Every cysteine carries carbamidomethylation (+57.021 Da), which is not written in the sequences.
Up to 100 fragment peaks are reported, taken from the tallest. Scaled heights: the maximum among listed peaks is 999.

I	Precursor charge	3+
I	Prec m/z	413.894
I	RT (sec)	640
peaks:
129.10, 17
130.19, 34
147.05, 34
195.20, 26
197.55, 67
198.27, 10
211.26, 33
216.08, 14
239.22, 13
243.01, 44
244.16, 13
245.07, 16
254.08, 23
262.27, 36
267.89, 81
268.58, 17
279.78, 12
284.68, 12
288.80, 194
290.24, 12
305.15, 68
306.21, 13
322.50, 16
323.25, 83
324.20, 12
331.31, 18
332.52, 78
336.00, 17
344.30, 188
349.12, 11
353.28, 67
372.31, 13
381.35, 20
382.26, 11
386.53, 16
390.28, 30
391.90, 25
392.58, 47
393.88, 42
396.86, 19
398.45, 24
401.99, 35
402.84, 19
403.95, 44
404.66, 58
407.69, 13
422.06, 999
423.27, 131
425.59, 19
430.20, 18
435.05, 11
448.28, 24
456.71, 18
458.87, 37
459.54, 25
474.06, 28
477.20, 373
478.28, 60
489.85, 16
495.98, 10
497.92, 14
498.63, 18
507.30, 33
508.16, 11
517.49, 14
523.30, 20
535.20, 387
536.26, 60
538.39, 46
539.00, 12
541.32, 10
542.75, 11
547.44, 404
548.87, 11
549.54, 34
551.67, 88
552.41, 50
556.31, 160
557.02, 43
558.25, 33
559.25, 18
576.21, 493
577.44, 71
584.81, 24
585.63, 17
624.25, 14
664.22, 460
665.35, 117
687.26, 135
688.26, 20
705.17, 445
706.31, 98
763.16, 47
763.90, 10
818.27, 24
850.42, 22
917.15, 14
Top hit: HGQVLEVSKDK (prob. 99%)
Modified residues: none; Molecular formula: C53H90N16O18; Theoretical neutral mass: 1238.6619 Da; Bonds covered: 7 of 10; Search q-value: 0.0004; Protein: V-type ATP synthase beta chain (atpB, A0A2T5IRH0); Organism: Trichococcus patagoniensis; Residues whose order the peaks leave open: G2-V4, K9-D10
Identified fragments: 147.05 = y1, 267.89 = b5++ or y7-NH3+++, 288.80 = y5++, 332.52 = b6++, 344.30 = y6-H2O++, 353.28 = y6++, 422.06 = b4, 477.20 = y4, 478.28 = y4 isotope, 535.20 = b5, 536.26 = b5 isotope, 547.44 = b10++, 551.67 = y10++, 576.21 = y5, 664.22 = b6, 665.35 = b6 isotope, 687.26 = y6-H2O, 688.26 = y6-H2O isotope, 705.17 = y6, 706.31 = y6 isotope, 818.27 = y7, 850.42 = b8

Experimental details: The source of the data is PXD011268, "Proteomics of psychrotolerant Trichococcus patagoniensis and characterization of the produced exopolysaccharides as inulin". Sample origin: Trichococcus patagoniensis. Recorded for this sample: strain: DSM 18806T; material: cells; treatment: growth at 30 °C; extract: French press lysate, in-gel tryptic digest; fraction: gel slice b. Cleavage enzyme: trypsin. Acquisition: CID on LTQ Orbitrap. MS2 resolution: low (0.5 m/z tolerance).